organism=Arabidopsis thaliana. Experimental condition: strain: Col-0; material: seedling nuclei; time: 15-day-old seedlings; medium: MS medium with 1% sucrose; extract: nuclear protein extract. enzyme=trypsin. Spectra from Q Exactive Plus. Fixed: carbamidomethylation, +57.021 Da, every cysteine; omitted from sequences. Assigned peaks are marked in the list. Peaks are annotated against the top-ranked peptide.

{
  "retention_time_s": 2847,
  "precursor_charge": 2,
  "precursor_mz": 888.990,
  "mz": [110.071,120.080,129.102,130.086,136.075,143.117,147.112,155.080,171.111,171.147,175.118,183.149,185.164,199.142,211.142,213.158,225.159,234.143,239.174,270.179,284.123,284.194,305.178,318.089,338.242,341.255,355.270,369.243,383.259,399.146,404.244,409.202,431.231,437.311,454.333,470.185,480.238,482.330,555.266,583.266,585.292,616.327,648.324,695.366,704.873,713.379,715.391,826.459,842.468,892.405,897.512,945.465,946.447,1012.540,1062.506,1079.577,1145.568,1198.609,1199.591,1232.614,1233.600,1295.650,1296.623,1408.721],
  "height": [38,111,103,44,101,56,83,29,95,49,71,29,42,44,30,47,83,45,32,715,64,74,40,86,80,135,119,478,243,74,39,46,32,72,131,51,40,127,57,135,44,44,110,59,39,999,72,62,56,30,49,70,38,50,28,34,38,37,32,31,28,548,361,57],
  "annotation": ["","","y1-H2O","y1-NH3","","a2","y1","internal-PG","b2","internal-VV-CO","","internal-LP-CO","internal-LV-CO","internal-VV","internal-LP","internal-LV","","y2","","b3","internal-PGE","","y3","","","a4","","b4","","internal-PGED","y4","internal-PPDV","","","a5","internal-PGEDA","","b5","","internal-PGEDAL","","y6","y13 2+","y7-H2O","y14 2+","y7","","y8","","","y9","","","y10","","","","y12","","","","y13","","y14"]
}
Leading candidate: GLVVLPGEDALPPDVASK
Conf.: firm
Formula: C80H133N19O26
Calculated mass: 1775.9669 Da
Intensity explained: 69%
Cleavages seen: 14 of 17
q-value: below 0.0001
Order taken from the database: G1-L2, G7-E8, P13-D14